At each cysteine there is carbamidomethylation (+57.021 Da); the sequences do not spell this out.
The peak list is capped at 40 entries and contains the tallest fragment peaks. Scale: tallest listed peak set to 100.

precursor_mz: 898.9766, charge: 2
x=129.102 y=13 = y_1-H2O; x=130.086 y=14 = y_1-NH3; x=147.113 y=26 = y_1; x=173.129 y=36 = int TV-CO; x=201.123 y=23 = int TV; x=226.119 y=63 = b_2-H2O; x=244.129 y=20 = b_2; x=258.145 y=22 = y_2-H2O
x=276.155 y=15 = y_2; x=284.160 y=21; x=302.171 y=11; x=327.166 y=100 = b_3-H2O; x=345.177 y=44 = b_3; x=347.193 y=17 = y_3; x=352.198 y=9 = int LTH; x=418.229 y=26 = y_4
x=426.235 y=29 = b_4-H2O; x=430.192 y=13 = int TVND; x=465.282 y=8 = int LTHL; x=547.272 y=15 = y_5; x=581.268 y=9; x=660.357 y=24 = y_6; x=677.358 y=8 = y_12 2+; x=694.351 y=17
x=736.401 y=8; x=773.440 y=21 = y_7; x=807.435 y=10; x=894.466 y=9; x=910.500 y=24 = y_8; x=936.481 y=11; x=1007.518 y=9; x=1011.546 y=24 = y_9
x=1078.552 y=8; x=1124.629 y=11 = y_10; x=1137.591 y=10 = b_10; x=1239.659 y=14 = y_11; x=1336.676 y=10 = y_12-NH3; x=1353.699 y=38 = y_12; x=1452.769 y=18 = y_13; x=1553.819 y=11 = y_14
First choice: (carb)-SITVNDLTHLLEAAEK (high)
PTMs: carbamylation on the N-terminus; Formula: C77H129N21O28; Calculated monoisotopic mass: 1795.9316 Da; Matched intensity: 86%; Species: Homo sapiens; Measured neutral mass: 1795.939 Da

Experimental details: The sample was sourced from Homo sapiens. The proteins had been digested by trypsin. For these spectra the fragmentation method was HCD.